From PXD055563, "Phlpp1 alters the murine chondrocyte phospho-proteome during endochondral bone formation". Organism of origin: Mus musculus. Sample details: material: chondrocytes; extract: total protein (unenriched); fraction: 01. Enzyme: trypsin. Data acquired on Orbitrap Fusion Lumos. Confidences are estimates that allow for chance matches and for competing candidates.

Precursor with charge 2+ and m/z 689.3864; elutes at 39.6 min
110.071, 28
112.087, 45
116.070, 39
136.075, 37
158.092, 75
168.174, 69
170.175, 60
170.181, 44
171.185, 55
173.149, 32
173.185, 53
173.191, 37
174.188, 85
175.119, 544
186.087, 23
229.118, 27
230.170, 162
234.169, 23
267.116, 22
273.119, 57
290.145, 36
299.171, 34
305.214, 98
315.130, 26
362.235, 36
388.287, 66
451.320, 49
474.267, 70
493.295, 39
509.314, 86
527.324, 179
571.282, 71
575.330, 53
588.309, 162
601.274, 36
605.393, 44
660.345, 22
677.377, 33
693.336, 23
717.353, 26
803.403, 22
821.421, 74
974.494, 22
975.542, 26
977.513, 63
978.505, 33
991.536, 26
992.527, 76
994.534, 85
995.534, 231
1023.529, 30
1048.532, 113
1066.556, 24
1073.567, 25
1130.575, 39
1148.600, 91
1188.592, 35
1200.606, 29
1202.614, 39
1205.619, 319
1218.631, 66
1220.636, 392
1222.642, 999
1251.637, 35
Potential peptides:
1. LDK(tmtpro)ENALDR - moderate, 70%
2. LDK(tmtpro)ENAIDR - very weak, 30%
Measured neutral mass: 1376.758 Da
Labelled peaks (best match): 112.09 is imm. R-NH3 | 158.09 is y1-NH3 | 175.12 is y1 | 229.12 is b2 | 273.12 is y2-NH3 | 290.15 is y2 | 299.17 is int. NAL | 305.21 is intact tag | 315.13 is int. ENA | 474.27 is y4 | 571.28 is y5-NH3 | 575.33 is y7(2+) | 588.31 is y5 | 677.38 is int. DK(tmtpro)E | 717.35 is y6 | 975.54 is b6